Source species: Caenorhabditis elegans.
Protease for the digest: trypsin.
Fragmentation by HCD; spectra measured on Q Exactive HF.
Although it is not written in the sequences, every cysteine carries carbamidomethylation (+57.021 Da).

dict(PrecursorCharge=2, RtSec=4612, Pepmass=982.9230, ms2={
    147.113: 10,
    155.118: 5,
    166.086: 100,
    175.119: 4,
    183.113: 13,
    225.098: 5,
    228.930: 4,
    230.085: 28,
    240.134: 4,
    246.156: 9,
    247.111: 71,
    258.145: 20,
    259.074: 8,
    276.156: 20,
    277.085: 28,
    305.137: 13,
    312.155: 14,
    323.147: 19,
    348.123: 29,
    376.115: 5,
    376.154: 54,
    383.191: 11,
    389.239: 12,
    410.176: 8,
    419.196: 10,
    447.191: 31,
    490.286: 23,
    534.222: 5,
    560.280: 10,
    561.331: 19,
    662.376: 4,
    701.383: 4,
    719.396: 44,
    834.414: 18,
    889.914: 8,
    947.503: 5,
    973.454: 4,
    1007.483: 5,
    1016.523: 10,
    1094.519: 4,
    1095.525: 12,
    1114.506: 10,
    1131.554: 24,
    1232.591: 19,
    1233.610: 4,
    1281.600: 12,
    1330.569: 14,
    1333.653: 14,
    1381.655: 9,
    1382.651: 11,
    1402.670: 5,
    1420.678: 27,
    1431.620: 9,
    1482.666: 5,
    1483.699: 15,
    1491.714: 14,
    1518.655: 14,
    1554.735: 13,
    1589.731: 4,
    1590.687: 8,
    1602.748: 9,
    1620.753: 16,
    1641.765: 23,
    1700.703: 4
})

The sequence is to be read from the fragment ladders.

The precursor's neutral mass is 1963.831 Da, given m/z 982.9230 and charge 2+.

Stepping through the y ions from the C-terminus, beginning from water plus a proton (19.018):
y1 147.113: +128.095 = K
y2 276.156: +129.043 = E
y3 389.239: +113.083 = L/I
y4 490.286: +101.047 = T
y5 561.331: +71.045 = A
y6 662.376: +101.045 = T
y7 719.396: +57.020 = G
y8 834.414: +115.018 = D
y9 947.503: +113.089 = L/I
y10 1114.506: +167.003 = S(+79.97)
y12 1330.569: +216.063 = a mass that would fit D + T, or E + S
y13 1431.620: +101.051 = T
y14 1518.655: +87.035 = S
From the last y ion to the whole peptide (MH+): 446.18 = unidentified residues

b ions, from the N-terminus, starting at a proton (1.007):
b2 247.111: +246.104 = a mass that would fit M(+15.99) + V
b3 376.154: +129.043 = E
b4 447.191: +71.037 = A
b5 534.222: +87.031 = S

Together the steps give {246.104}EAST{216.063}S(+79.97)LDGTATLEK, with each open stretch written as its mass. Each L may be isoleucine.

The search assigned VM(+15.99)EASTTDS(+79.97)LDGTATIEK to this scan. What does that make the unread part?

Gap 246.104 -> VM(+15.99) (246.104)
Gap 216.063 -> TD (216.075)
Its calculated mass is 1963.833 Da, and the precursor gives 1963.831.

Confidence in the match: high
Peaks accounted for: 147.113 y1, 183.113 b2-CH4SO, 247.111 b2, 258.145 y2-H2O, 259.074 internal M(+15.99)E-H2O, 276.156 y2, 277.085 internal M(+15.99)E, 312.155 b3-CH4SO, 348.123 internal M(+15.99)EA, 376.154 b3, 383.191 b4-CH4SO, 389.239 y3, 419.196 a4, 447.191 b4, 490.286 y4, 534.222 b5, 561.331 y5, 662.376 y6, 701.383 y7-H2O, 719.396 y7, 834.414 y8, 947.503 y9, 1016.523 y10-H3PO4, 1114.506 y10, 1131.554 y11-H3PO4, 1232.591 y12-H3PO4, 1330.569 y12, 1333.653 y13-H3PO4, 1420.678 y14-H3PO4, 1431.620 y13, 1491.714 y15-H3PO4, 1518.655 y14, 1620.753 y16-H3PO4